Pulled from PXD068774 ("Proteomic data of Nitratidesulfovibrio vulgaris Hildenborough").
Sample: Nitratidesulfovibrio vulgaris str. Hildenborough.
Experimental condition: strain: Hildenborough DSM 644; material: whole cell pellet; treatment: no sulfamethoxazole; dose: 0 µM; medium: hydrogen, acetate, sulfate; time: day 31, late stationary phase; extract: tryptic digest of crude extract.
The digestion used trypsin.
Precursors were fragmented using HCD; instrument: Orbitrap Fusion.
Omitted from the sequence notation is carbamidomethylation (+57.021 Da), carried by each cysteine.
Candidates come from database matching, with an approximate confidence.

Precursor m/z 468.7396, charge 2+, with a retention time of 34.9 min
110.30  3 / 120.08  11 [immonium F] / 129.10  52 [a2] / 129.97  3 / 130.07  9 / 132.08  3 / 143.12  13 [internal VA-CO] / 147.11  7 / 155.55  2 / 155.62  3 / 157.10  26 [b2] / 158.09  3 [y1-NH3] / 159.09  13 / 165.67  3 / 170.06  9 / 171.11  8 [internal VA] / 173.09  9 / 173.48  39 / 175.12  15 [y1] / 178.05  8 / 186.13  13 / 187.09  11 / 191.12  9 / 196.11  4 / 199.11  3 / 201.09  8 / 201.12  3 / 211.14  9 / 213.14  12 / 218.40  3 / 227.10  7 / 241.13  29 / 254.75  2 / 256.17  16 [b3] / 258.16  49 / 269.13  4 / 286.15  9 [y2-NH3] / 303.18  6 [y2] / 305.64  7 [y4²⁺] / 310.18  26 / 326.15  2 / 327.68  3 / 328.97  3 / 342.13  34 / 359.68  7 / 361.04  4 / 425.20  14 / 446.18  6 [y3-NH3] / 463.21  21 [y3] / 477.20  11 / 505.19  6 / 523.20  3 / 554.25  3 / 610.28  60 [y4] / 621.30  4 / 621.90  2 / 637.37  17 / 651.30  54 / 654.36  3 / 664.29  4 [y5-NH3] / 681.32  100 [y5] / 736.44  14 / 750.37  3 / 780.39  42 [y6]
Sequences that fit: {"GVVAFCQR": "confident, 99%"}
Mods: only the fixed ones
Formula: C40H65N13O11S
Calculated monoisotopic mass: 935.4647 Da
Backbone bonds with an ion: 6 of 7
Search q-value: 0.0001
Source protein: Transcriptional regulator, TetR family (DVU_0629, Q72EE9)
Measured neutral mass: 935.465 Da
Another precursor seems to contribute: WVPEDYK, charge 2, m/z 468.73; its peaks: y1 147.11, y2 310.18, y3 425.20, y4 554.25, y5 651.30, y6 750.37